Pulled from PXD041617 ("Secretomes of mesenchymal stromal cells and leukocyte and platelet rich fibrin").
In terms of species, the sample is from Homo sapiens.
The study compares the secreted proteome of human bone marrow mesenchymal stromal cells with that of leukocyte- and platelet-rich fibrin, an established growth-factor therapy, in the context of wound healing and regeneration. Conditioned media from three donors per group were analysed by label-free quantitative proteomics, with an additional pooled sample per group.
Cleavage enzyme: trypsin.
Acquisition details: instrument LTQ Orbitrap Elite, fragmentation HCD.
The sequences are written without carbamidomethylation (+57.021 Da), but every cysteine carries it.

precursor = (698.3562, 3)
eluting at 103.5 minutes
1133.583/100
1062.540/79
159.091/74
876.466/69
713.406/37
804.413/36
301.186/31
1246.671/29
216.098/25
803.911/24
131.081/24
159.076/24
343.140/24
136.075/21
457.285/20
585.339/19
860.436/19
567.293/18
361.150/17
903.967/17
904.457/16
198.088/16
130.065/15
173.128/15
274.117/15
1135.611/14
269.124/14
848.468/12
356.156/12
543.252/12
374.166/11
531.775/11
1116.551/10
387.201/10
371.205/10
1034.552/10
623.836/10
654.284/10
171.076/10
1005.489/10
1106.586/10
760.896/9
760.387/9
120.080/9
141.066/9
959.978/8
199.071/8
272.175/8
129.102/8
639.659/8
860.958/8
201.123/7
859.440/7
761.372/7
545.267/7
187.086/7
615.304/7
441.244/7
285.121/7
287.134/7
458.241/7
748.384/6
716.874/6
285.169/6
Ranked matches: unassigned
Observed mass: 2092.047 Da